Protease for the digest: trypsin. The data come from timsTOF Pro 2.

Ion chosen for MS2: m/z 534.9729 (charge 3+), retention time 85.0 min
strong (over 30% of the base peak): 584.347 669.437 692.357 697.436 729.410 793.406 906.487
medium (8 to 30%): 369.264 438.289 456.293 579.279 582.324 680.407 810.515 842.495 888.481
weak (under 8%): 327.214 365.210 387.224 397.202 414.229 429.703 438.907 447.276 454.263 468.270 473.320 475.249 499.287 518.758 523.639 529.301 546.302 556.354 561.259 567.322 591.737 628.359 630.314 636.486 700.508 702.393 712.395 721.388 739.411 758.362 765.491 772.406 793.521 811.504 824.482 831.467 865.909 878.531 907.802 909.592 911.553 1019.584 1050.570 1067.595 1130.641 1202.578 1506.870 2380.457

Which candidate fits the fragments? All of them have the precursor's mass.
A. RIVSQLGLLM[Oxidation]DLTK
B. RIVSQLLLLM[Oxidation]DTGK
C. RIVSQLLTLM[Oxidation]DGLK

Choose C, RIVSQLLTLM[Oxidation]DGLK.

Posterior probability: 99%
Ion assignments: y5 (579.279), y6 (692.357), y7 (793.406), y7++ (397.202), y8 (906.487), y9 (1019.584), b3 (369.264), b4 (456.293), b5 (584.347), b6 (697.436), b7 (810.515), b8 (911.553), y4-H2O (414.229), y5-H2O (561.259), y6-CH4SO (628.359), y7-CH4SO (729.410), y7-CH4SO++ (365.210), y8-CH4SO (842.495), y8-H2O (888.481), b4-H2O (438.289), b5-NH3 (567.322), b6-NH3 (680.407), b8-H2O++ (447.276), a5 (556.354), a6 (669.437), precursor-NH3+++ (529.301)